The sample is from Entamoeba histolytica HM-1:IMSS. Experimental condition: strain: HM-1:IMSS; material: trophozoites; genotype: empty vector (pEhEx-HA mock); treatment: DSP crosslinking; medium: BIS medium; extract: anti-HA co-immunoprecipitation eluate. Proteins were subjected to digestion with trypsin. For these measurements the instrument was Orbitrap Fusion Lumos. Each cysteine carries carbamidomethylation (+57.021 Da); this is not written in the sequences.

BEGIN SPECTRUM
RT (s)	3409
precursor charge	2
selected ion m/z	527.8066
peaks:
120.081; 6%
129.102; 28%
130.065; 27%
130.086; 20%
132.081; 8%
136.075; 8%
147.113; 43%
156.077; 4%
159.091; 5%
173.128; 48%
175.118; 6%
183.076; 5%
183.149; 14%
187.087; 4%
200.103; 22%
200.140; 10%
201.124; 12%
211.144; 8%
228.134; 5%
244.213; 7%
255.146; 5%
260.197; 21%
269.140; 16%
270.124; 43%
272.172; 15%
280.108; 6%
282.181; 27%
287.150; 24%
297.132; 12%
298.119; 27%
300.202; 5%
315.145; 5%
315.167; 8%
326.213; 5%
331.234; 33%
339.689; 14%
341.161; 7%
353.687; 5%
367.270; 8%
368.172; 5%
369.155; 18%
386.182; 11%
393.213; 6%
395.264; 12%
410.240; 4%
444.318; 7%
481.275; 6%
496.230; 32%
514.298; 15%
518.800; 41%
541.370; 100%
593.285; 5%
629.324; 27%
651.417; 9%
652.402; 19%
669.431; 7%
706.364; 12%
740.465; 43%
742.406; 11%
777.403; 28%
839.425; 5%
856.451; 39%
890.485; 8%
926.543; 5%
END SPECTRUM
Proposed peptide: QWAQPIALK
Assignment confidence: very high
Modified residues: none; Theoretical neutral mass: 1053.5971 Da; Explained intensity: 61%; Bonds covered: 8 of 8; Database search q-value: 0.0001; Protein's organism: Entamoeba histolytica; Observed mass: 1053.599 Da; Residues the ladder does not order: none
Assigned peaks:
* 129.102 = y1-H2O
* 130.086 = y1-NH3
* 147.113 = y1
* 159.091 = Imm-W
* 183.149 = internal PI-CO
* 200.103 = internal AQ
* 211.144 = internal PI
* 260.197 = y2
* 282.181 = internal PIA
* 287.150 = a2
* 297.132 = b2-H2O
* 298.119 = b2-NH3
* 315.145 = b2
* 331.234 = y3
* 368.172 = b3-H2O
* 369.155 = b3-NH3
* 386.182 = b3
* 395.264 = internal PIAL
* 410.240 = internal AQPI
* 444.318 = y4
* 496.230 = b4-H2O
* 518.800 = p-H2O++
* 541.370 = y5
* 593.285 = b5-H2O
* 652.402 = y6-NH3
* 669.431 = y6
* 706.364 = b6-H2O
* 740.465 = y7
* 777.403 = b7-H2O
* 890.485 = b8-H2O
* 926.543 = y8
Likely also present: SINIDLEPR/2 at m/z 528.79, with y1 175.118, b2 201.124, y2 272.172, b3 315.167, y4 514.298, y5 629.324, y6 742.406, y7 856.451